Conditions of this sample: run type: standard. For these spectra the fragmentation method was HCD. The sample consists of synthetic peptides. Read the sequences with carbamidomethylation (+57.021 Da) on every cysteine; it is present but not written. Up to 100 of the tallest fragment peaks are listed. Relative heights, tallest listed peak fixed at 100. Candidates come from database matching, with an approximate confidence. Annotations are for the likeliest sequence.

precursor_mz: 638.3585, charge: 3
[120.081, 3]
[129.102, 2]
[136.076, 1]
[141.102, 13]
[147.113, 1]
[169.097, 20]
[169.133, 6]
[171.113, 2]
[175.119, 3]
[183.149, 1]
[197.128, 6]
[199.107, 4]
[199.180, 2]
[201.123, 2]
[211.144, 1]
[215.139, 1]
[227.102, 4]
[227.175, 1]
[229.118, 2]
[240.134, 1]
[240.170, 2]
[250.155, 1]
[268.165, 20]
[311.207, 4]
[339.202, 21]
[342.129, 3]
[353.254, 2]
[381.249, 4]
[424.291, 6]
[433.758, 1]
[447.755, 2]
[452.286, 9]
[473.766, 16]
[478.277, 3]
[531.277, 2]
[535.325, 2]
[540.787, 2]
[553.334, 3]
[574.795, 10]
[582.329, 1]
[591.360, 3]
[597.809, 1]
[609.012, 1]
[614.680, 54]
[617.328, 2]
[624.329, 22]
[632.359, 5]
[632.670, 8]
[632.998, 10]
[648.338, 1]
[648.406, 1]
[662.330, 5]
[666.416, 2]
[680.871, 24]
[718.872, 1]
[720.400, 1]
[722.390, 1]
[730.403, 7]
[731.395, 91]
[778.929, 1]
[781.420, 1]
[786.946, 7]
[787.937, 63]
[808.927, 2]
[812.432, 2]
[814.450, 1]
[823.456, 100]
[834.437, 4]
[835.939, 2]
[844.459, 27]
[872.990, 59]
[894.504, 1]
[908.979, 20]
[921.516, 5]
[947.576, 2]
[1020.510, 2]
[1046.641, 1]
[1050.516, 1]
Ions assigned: y_1 (175.119), y_5 (632.359), y_8^2 (473.766), y_9^2 (531.277), y_10^2 (574.795), y_11^2 (624.329), y_12^2 (680.871), y_13^2 (731.395), y_14^2 (787.937), y_15^2 (823.456), y_16^2 (872.990), y_16^3 (582.329), y_17^2 (921.516), y_17^3 (614.680), b_2 (169.097), b_3 (268.165), b_4 (339.202), b_5 (452.286), b_6 (553.334), b_7 (666.416), y_13-H2O^2 (722.390), y_14-H2O^2 (778.929), y_15-H2O^2 (814.450), b_3-H2O (250.155), b_6-H2O (535.325), b_7-H2O (648.406), a_2 (141.102), a_3 (240.170), a_4 (311.207), a_5 (424.291), int(PV-CO) (169.133), int(VA) (171.113), int(PV) (197.128), int(LL-CO) (199.180), int(IT) (215.139), int(LL) (227.175), int(PVAI) (381.249)
Best hit: APVAITLVSDGTRCLLAR 0.99
Mods: only the fixed ones
Formula: C82H145N25O25S
Monoisotopic mass: 1912.0564 Da
Matched intensity: 80%
Measured neutral mass: 1912.054 Da
Residues whose order the peaks leave open: G11-R13, C14-A17